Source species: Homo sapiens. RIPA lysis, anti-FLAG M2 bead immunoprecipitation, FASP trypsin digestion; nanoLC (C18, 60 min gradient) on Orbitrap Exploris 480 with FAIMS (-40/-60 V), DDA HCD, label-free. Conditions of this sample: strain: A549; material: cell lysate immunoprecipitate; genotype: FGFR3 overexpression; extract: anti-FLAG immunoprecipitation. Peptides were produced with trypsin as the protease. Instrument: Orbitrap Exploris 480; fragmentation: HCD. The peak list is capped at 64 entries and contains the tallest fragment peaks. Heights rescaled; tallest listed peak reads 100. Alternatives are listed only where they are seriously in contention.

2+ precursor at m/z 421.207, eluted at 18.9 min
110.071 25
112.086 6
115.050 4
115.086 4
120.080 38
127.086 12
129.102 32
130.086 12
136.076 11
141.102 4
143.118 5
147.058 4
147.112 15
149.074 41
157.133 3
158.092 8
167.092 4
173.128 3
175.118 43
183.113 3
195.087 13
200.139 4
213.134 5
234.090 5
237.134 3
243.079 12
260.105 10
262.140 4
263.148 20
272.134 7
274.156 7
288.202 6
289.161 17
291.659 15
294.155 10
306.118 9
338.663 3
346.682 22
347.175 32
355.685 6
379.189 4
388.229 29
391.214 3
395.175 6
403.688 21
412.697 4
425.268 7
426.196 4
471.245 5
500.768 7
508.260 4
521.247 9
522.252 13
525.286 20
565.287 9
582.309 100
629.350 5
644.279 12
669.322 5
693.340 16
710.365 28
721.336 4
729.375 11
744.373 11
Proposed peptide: MQGHVNR, probability 0.99
Mods: none | Elemental formula: C33H56N14O10S | Theoretical neutral mass: 840.4025 Da | Share of listed intensity explained: 53% | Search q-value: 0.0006 | Protein match: ATP-dependent DNA/RNA helicase DHX36 (DHX36, Q9H2U1) | Protein positions: 423-429 | Protein's organism: Homo sapiens | Stretches of unproven order: none
What each peak is: Imm-H = 110.071, Imm-R-NH3 = 112.086, y1-NH3 = 158.092, internal GH-CO = 167.092, y1 = 175.118, internal GH = 195.087, internal HV = 237.134, b2-NH3 = 243.079, b2 = 260.105, y4++ = 263.148, y2-NH3 = 272.134, y2 = 289.161, y5++ = 291.659, internal GHV = 294.155, y6-NH3++ = 347.175, y6++ = 355.685, y3 = 388.229, prec-NH3++ = 412.697, y4-NH3 = 508.260, y4 = 525.286, y5-NH3 = 565.287, y5 = 582.309, y6-NH3 = 693.340, y6 = 710.365